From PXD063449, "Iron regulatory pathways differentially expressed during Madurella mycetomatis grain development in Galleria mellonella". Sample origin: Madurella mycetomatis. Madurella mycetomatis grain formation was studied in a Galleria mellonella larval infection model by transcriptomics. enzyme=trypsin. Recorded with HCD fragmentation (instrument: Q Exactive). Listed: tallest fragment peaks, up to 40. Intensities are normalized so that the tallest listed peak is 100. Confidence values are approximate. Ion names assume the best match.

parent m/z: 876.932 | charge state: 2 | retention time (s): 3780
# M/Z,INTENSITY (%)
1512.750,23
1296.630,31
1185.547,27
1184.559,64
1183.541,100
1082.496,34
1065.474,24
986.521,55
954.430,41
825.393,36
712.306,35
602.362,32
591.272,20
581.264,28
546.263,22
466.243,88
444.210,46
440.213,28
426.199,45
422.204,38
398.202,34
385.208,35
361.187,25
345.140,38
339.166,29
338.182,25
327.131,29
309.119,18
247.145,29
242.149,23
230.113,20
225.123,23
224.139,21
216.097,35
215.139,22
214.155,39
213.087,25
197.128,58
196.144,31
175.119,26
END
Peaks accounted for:
  175.12 y1
  338.18 y2
  466.24 y3
  581.26 y4
  712.31 y5
  825.39 y6
  954.43 y7
  1082.50 y8
  1183.54 y9
  1296.63 y10
  242.15 b2
  1065.47 y8-NH3
  224.14 b2-H2O
  225.12 b2-NH3
  339.17 b3-NH3
  440.21 b4-NH3
  214.16 a2
  197.13 internal TL-H2O
  215.14 internal TL
  216.10 internal NT
  230.11 internal TQ
Top hit: QLNTLTQEIMDQYR (secure)
Chemical formula: C74H121N21O26S
Monoisotopic mass: 1751.8512 Da
Explained intensity: 55%
Bond coverage: 11 of 13
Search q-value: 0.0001
Species: Madurella mycetomatis
Residues the ladder does not order: Q1-L2, N3-T4